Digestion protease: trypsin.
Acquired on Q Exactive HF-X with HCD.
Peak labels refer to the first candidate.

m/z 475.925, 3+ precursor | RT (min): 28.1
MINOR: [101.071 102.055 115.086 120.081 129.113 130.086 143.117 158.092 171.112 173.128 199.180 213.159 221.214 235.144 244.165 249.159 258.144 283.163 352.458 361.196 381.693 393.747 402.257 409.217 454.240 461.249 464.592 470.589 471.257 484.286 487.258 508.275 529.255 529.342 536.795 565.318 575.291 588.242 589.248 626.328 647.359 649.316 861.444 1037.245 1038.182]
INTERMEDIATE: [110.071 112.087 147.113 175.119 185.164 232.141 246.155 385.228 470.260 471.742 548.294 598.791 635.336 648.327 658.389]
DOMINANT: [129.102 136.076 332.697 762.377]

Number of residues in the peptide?
Its length is 11 residues.

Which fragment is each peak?
m/z 332.697: y5^2+
m/z 762.377: b6
m/z 136.076: Imm-Y
m/z 175.119: y1
m/z 648.327: y10-17^2+
m/z 548.294: y4-17
m/z 471.742: y7^2+
m/z 185.164: a2
m/z 112.087: Imm-R-17
m/z 385.228: y3-17
m/z 598.791: y9-17^2+
m/z 529.255: y8^2+
m/z 484.286: b4
m/z 626.328: b10^2+
m/z 402.257: y3
m/z 283.163: y4^2+
m/z 861.444: b7
m/z 381.693: b6^2+
m/z 565.318: y4
m/z 213.159: b2
m/z 158.092: y1-17
m/z 129.113: Imm-R

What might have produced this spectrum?
IVRDYDVYARR
ID confidence: near certain
Alternative assignments: nothing close

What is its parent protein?
Choline-phosphate cytidylyltransferase A (PCYT1A, P49585), residues 209 to 219; number of other genes with the same peptide: 1.

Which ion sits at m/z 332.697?
The ion y5^2+ gives the peak at m/z 332.697; it corresponds to the last 5 residues (VYARR), charge 2+.

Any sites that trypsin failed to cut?
2, namely after R3 and R10.